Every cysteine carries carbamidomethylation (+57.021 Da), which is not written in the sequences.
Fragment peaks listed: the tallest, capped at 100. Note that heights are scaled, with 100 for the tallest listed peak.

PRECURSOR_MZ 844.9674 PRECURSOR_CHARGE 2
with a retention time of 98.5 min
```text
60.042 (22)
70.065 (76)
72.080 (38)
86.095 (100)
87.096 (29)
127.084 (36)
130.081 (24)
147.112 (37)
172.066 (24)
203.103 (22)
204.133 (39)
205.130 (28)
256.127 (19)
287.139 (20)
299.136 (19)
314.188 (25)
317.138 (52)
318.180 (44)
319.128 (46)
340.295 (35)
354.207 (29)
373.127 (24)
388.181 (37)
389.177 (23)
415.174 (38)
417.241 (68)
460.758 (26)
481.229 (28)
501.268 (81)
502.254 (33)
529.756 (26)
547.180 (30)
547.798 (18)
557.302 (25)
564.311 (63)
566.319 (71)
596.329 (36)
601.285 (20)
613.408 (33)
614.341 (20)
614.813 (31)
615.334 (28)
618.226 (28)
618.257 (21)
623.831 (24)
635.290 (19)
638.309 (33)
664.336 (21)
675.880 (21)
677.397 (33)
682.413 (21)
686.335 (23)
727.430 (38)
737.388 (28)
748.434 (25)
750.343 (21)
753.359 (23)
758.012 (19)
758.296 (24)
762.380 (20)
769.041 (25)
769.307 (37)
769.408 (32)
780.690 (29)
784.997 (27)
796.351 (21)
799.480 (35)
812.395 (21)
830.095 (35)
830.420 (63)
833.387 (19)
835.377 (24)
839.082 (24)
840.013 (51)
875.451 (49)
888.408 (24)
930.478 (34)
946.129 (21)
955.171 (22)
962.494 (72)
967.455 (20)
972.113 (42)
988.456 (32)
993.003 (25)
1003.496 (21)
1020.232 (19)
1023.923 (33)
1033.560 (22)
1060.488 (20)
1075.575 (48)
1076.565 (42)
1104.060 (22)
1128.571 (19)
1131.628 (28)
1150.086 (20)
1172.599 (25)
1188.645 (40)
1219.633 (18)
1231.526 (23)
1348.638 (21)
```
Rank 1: TTNALLISLMNQLEK
ID confidence: 0.99
Calculated monoisotopic mass: 1687.9179 Da | Mass error: +1.4 ppm | Bond coverage: 8 of 14 | From protein: Vacuolar protein sorting-associated protein VTA1-like protein (L484_012446, W9R0Y5) | Residues: 51-65 | Observed mass: 1687.920 Da | Order taken from the database: N3-A4, M10-E14
Peak labels: 86.095 is immonium L/I, 147.112 is y1, 203.103 is b2, 299.136 is b3-H2O, 388.181 is b4, 501.268 is b5, 596.329 is b6-H2O, 614.341 is b6, 727.430 is b7, 762.380 is y6, 875.451 is y7, 962.494 is y8, 1075.575 is y9, 1188.645 is y10

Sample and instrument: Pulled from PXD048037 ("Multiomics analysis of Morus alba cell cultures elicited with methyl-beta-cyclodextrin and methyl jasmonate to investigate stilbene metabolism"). The biological material was derived from Morus alba. Recorded for this sample: material: suspension culture cells; extract: total protein, phenol extraction, tryptic digest. The protease here was trypsin. Measured on 6550 iFunnel Q-TOF LC/MS (CID).